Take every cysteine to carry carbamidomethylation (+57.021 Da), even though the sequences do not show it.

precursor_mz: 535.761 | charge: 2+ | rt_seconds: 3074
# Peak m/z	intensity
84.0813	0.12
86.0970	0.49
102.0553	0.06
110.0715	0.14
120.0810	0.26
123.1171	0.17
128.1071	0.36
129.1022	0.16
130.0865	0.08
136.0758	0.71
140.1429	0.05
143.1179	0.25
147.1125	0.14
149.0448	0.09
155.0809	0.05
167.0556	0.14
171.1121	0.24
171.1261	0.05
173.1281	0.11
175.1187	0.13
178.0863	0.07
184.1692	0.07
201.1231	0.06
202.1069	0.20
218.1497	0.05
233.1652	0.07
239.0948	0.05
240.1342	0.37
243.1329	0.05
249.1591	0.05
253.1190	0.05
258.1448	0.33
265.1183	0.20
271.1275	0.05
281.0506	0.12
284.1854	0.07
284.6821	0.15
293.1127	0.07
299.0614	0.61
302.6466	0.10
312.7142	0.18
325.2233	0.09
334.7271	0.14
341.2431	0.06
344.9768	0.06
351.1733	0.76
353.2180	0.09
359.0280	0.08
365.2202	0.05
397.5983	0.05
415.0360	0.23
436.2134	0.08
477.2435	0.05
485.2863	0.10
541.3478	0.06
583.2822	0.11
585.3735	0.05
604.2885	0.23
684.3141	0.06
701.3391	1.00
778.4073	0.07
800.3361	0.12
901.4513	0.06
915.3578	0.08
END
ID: YENADLFAK
Assignment confidence: high, 99%
Modified residues: none | Formula: C49H71N11O16 | Explained intensity: 24% | Bond coverage: 4 of 8 | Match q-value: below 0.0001 | Taxon: Mus musculus | Residues the ladder does not order: Y1-E2, N3-L6
Annotation:
136.0758 Y immonium
86.0970 L/I immonium
120.0810 F immonium
265.1183 a2+
129.1022 y1-H2O+
147.1125 y1+
84.0813 K-NH3 immonium
130.0865 y1-NH3+
293.1127 b2+
778.4073 y7+
102.0553 E immonium
201.1231 y2-NH3+
365.2202 y3+
218.1497 y2+

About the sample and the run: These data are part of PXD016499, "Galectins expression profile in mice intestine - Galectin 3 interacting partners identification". This one is from Mus musculus. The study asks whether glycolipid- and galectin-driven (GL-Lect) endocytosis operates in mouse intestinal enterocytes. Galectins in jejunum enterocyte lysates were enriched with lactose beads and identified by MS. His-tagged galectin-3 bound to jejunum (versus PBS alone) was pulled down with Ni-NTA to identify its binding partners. Sample conditions: strain: C57BL/6; material: jejunum enterocytes. Protein digestion was performed with trypsin. The peptide ions were fragmented by HCD.